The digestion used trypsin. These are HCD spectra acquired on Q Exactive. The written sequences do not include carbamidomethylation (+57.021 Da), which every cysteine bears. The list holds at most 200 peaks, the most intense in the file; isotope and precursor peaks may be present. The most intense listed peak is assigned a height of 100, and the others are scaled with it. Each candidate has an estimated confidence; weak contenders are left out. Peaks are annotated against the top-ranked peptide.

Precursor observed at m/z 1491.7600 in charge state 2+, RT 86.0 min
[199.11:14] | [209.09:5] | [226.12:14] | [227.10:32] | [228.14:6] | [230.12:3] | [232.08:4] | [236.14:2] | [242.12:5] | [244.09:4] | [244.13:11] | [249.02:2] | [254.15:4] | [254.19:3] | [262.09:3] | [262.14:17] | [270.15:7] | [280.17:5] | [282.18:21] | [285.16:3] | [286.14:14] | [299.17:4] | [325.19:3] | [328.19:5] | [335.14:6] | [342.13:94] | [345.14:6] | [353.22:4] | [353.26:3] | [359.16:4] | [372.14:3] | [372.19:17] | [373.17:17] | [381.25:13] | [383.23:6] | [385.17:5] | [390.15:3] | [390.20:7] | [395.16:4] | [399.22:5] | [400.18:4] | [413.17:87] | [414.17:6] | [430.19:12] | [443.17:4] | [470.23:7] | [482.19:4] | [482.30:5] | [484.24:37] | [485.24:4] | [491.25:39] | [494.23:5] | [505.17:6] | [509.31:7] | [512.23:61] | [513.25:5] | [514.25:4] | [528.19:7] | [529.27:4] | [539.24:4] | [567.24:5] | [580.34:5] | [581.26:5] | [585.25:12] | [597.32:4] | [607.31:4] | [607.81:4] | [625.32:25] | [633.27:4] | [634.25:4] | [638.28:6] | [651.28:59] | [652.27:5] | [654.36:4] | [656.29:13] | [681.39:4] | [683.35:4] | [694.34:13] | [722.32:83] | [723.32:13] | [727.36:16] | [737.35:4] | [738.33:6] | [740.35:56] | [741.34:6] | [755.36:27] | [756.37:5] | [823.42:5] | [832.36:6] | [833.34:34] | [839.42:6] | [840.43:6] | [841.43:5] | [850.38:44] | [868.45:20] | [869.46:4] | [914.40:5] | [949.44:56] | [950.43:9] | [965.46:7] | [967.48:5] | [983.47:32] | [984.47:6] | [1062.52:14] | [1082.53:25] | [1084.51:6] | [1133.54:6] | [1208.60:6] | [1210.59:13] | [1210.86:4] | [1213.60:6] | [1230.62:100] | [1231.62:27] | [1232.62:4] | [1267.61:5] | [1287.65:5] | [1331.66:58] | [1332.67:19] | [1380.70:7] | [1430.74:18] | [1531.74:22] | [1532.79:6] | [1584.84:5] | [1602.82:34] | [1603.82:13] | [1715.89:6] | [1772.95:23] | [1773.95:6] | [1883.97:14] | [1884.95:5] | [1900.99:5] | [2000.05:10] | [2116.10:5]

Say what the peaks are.
262.14: y2 +DK; 390.20: y3 +Q; 491.25: y4 +T; 651.28: y5 +C; 722.32: y6 +A; 850.38: y7 +Q; 949.44: y8 +V; 1062.52: y9 +I; 1230.62: y11 +PA; 1331.66: y12 +T; 1430.74: y13 +V; 1602.82: y15 +AT; 1715.89: y16 +I; 1900.99: y18 +QG; 2000.05: y19 +V; 244.13: b2 +DK; 470.23: b4 +PE; 585.25: b5 +D; 656.29: b6 +A; 755.36: b7 +V; 868.45: b8 +L; 983.47: b9 +D; 1082.53: b10 +V; 1210.59: b11 +Q; 1267.61: b12 +G; 1380.70: b13 +I; 372.19: y3-H2O; 373.17: y3-NH3; 633.27: y5-H2O; 634.25: y5-NH3; 832.36: y7-H2O; 833.34: y7-NH3; 1213.60: y11-NH3; 1883.97: y18-NH3; 226.12: b2-H2O; 227.10: b2-NH3; 567.24: b5-H2O; 638.28: b6-H2O; 737.35: b7-H2O; 738.33: b7-NH3; 965.46: b9-H2O; 2116.10: b21-NH3; 727.36: a7; 199.11: internal TP; 228.14: internal VQ; 230.12: internal TQ; 232.08: internal AC; 244.09: internal QD; 262.09: internal CT; 270.15: internal TPA; 282.18: internal PAI; 285.16: internal VQG; 286.14: internal DAV; 299.17: internal QGI; 328.19: internal VLD; 342.13: internal PED; 345.14: internal TQD; 381.25: internal PAIV; 383.23: internal TPAI; 390.15: internal CTQ; 399.22: internal DAVL; 400.18: internal DVQG; 413.17: internal PEDA; 505.17: internal CTQD; 509.31: internal PAIVQ; 512.23: internal PEDAV; 580.34: internal PAIVQA; 625.32: internal PEDAVL; 414.17: internal PEDA M+1; 723.32: y6 M+1; 984.47: b9 M+1; 1231.62: y11 M+1; 1232.62: y11 M+2; 1332.67: y12 M+1; 1603.82: y15 M+1

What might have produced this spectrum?
DKPEDAVLDVQGIATVTPAIVQACTQDK
Confidence in the match: 0.99

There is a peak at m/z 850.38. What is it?
m/z 850.38 is assigned as y7, that is, the last 7 residues (QACTQDK), charge 1+.